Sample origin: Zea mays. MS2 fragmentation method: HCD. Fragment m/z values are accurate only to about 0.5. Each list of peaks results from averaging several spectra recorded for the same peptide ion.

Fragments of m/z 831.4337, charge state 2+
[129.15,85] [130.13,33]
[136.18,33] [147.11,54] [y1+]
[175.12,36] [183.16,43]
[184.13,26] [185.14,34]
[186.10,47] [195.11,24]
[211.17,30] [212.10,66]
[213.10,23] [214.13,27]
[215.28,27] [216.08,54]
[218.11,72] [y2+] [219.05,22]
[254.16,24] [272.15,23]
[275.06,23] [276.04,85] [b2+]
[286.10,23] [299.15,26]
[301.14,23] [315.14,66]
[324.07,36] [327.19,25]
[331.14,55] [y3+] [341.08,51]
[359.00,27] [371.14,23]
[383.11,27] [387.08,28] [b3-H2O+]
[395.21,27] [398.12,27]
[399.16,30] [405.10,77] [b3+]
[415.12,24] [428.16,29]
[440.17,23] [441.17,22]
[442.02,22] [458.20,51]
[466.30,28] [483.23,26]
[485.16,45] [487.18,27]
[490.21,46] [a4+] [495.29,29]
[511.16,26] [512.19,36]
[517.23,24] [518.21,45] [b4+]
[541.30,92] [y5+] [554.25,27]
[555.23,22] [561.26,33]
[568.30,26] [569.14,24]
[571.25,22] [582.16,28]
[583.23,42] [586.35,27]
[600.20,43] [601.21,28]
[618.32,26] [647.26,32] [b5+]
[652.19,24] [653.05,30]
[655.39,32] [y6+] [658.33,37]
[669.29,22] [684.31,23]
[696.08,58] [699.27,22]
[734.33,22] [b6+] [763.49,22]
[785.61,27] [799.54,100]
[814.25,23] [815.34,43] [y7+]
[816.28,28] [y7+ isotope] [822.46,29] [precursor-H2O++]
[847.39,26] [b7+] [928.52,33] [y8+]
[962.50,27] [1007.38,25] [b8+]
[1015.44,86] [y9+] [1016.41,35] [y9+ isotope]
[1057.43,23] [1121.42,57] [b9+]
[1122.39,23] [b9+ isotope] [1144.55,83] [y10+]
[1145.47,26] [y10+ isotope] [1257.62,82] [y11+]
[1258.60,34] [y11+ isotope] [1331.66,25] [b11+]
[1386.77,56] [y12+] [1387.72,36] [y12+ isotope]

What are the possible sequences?
M(+15.99)KELESLC(+57.02)NPIIAK
Confidence: almost certain, 99%

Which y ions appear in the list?
y1, y2, y3, y5, y6, y7, y8, y9, y10, y11 and y12.

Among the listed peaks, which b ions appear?
b2, b3, b4, b5, b6, b7, b8, b9 and b11.

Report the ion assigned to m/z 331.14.
That's y3+ at m/z 331.14, in other words the last 3 residues (IAK), charge 1+.